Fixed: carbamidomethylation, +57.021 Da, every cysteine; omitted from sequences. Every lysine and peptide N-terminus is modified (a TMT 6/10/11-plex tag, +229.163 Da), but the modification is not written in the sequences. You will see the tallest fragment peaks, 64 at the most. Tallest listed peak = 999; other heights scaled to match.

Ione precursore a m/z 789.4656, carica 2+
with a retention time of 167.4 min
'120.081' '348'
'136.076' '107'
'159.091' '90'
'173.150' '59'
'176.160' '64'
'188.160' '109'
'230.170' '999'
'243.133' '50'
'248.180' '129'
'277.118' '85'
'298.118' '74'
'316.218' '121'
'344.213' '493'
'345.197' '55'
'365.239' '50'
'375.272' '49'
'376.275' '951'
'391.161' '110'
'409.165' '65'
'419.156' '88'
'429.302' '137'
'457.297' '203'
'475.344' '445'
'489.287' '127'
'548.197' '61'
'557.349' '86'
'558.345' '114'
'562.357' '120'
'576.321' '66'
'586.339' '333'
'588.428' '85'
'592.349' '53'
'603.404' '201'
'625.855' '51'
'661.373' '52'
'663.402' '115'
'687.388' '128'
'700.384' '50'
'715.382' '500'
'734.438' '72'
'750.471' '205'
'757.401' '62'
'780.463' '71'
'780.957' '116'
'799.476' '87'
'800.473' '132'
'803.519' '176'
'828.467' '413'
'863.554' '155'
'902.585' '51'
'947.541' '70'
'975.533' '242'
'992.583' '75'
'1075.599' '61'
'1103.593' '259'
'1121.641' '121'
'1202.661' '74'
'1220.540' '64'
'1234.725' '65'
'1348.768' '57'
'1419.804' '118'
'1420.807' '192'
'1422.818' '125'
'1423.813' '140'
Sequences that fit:
* NLEELFQVK	99%
Formula: C67[13C]8H122N14[15N]2O20
Calculated mass: 1576.9230 Da
Precursor mass error: -4.0 ppm
Protein's organism: Homo sapiens
Stretches of unproven order: none
Peak annotations: {"y1 +K": 376.275, "y2 +V": 475.344, "y3 +Q": 603.404, "y4 +F": 750.471, "y5 +L": 863.554, "y7 +EE": 1121.641, "y8 +L": 1234.725, "b1 +N": 344.213, "b2 +L": 457.297, "b3 +E": 586.339, "b4 +E": 715.382, "b5 +L": 828.467, "b6 +F": 975.533, "b7 +Q": 1103.593, "b8 +V": 1202.661, "a1": 316.218, "a2": 429.302, "a3": 558.345, "a4": 687.388, "a5": 800.473, "a6": 947.541, "a7": 1075.599, "parent-H2O²⁺": 780.463, "parent-NH3²⁺": 780.957, "internal LE": 243.133, "Imm-F": 120.081, "whole tag": 230.170}

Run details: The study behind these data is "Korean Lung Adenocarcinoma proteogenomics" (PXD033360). The analysed material came from Homo sapiens. Experimental condition: material: lung tissue; clinical group: never-smoker lung adenocarcinoma without EGFR or ALK alteration; extract: tryptic peptides, high-pH reversed-phase fraction, global proteome; fraction: 13. The protein sample was treated with trypsin for digestion. These are HCD spectra acquired on Q Exactive.